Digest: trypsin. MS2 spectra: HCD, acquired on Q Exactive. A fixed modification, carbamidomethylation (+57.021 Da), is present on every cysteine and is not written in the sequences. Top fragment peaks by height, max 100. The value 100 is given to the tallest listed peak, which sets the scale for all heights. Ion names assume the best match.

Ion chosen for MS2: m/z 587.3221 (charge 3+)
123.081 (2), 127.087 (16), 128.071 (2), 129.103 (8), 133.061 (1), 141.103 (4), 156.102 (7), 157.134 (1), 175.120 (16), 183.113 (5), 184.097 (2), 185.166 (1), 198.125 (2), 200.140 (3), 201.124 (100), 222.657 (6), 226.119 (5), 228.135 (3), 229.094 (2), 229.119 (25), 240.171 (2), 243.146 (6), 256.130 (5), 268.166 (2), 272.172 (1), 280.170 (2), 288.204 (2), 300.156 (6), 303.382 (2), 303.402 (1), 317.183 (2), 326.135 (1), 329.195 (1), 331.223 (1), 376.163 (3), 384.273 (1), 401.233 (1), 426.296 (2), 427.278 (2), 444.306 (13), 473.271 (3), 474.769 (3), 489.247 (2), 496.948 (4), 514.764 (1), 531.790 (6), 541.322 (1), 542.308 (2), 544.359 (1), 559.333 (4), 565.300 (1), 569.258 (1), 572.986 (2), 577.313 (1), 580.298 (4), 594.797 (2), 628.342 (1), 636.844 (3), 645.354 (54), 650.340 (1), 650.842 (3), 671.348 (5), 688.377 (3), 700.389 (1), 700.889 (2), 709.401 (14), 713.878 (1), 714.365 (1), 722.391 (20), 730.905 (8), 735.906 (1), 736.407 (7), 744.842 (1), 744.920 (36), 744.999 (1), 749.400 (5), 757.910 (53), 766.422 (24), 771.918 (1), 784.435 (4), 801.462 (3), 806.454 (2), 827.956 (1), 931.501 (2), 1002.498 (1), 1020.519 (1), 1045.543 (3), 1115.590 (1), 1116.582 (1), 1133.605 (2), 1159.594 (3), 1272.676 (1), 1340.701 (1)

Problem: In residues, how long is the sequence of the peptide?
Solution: Residues: 14.

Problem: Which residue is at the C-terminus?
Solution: R = arginine.

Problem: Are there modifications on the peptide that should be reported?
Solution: Yep: carbamylation on K4.

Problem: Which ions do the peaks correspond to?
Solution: 175.120 (y1 +R), 331.223 (y2 +R), 444.306 (y3 +L), 222.657 (y3++), 559.333 (y4 +D), 280.170 (y4++), 688.377 (y5 +E), 801.462 (y6 +I), 401.233 (y6++), 474.769 (y7++ +F), 531.790 (y8++ +N), 645.354 (y10++ +IN), 730.905 (y11++ +K(carb)), 766.422 (y12++ +A), 229.119 (b2 +DI), 300.156 (b3 +A), 426.296 (y3-H2O), 427.278 (y3-NH3), 541.322 (y4-H2O), 542.308 (y4-NH3), 671.348 (y5-NH3), 784.435 (y6-NH3), 931.501 (y7-NH3), 1045.543 (y8-NH3), 1159.594 (y9-NH3), 580.298 (y9-NH3++), 1272.676 (y10-NH3), 636.844 (y10-NH3++), 722.391 (y11-NH3++), 757.910 (y12-NH3++), 201.124 (a2), 200.140 (internal IN-CO), 228.135 (internal IN), 229.094 (internal NN), 243.146 (internal AK(carb)), 376.163 (internal NNF), 489.247 (internal INNF)

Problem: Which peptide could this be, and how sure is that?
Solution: {"DIAK(carb)INNFIEDLRR": "90%"}

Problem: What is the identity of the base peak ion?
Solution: m/z 201.124 is assigned as a2, that is, the first 2 residues (DI), charge 1+, minus CO.

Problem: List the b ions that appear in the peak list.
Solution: b2 and b3.

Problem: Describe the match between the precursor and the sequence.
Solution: Expected m/z 587.3198; deviation +3.9 ppm.

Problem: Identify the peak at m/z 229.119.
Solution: m/z 229.119 is labelled b2, which refers to the first 2 residues (DI), charge 1+.